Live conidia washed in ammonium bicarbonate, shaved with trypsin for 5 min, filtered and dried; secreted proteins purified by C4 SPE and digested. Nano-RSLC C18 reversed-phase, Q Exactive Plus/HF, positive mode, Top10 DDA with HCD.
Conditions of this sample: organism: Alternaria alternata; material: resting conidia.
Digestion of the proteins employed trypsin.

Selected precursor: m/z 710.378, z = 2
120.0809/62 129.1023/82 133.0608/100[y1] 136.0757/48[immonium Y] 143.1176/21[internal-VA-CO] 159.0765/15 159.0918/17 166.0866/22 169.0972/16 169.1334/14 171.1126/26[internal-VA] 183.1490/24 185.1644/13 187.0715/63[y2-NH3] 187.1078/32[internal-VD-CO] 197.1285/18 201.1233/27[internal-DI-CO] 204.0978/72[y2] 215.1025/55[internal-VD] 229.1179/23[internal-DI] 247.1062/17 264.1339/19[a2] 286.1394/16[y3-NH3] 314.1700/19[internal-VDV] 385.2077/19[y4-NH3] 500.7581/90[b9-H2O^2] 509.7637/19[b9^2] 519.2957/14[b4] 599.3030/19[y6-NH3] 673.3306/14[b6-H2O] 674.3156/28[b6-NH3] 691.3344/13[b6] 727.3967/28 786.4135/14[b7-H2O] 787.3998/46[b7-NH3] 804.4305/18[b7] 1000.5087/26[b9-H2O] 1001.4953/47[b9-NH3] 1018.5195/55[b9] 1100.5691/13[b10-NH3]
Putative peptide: QYKVGDIVDVVAN - very strong, 99%
Mods: none
Formula: C63H102N16O21
Share of listed intensity explained: 74%
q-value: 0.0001
Source protein: 60S ribosomal protein L21-A (AA0117_g11844, A0A177E366)
Precursor neutral mass: 1418.741 Da
Termini: one end was not made by the enzyme
Order taken from the database: Q1-V4, G5-D6, V8-D9